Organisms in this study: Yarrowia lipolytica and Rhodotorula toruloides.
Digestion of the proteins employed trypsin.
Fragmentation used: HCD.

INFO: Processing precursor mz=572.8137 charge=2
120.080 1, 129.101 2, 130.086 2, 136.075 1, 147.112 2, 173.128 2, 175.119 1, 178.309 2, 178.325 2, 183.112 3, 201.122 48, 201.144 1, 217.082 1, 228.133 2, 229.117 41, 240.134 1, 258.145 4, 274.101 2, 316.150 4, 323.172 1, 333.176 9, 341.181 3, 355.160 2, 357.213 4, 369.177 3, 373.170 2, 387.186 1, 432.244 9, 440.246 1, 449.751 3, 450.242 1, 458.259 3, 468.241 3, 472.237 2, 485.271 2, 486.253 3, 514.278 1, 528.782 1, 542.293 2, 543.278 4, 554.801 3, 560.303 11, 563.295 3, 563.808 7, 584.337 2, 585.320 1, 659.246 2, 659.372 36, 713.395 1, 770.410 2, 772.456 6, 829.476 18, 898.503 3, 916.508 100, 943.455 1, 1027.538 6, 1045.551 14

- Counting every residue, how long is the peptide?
  Its length is 11 residues.

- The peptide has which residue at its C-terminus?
  Lysine (K).

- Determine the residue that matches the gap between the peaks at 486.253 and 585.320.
  The peaks are 99.067 apart, matching valine (V) with residue mass 99.068.

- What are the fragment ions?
  147.11 -> y1 +K | 333.18 -> y3 +GE | 432.24 -> y4 +V | 560.30 -> y5 +Q | 659.37 -> y6 +V | 772.46 -> y7 +I | 829.48 -> y8 +G | 916.51 -> y9 +S | 1045.55 -> y10 +E | 229.12 -> b2 +VE | 316.15 -> b3 +S | 373.17 -> b4 +G | 486.25 -> b5 +I | 585.32 -> b6 +V | 129.10 -> y1-H2O | 130.09 -> y1-NH3 | 258.15 -> y2-H2O | 542.29 -> y5-H2O | 543.28 -> y5-NH3 | 898.50 -> y9-H2O | 449.75 -> y9-H2O++ | 450.24 -> y9-NH3++ | 1027.54 -> y10-H2O | 514.28 -> y10-H2O++ | 355.16 -> b4-H2O | 468.24 -> b5-H2O | 201.12 -> a2 | 458.26 -> a5 | 563.81 -> p-H2O++ | 217.08 -> int. ES | 228.13 -> int. VQ | 274.10 -> int. ESG | 357.21 -> int. SGIV | 387.19 -> int. ESGI

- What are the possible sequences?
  {"VESGIVQVGEK": 0.99}

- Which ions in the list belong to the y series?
  y1, y3, y4, y5, y6, y7, y8, y9 and y10.